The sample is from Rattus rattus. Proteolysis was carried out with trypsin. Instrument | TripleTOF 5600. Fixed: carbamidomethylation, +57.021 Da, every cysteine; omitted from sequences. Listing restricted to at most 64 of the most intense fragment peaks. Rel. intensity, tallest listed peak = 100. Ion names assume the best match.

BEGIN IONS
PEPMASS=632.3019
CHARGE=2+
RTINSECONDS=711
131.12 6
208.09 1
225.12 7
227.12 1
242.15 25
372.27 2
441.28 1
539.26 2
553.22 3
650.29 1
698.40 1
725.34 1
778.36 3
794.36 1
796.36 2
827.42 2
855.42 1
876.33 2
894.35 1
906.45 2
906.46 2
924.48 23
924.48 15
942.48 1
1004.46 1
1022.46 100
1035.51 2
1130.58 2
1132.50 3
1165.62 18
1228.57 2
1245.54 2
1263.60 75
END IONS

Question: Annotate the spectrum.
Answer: 372.27 y3+ | 539.26 y4+ | 796.36 y6+ | 1022.46 y8+ | 242.15 b2+ | 725.34 b6+ | 441.28 y4-H3PO4+ | 650.29 y5-H2O+ | 698.40 y6-H3PO4+ | 827.42 y7-H3PO4+ | 924.48 y8-H3PO4+ | 1004.46 y8-H2O+ | 1132.50 y9-H2O+ | 225.12 b2-NH3+ | 794.36 b7-H3PO4+ | 1263.60 precursor+

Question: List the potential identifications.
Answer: LQPEQES(ph)PKK [0.99]

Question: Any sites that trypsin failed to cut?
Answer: The enzyme failed to cut after K9, giving a count of 1.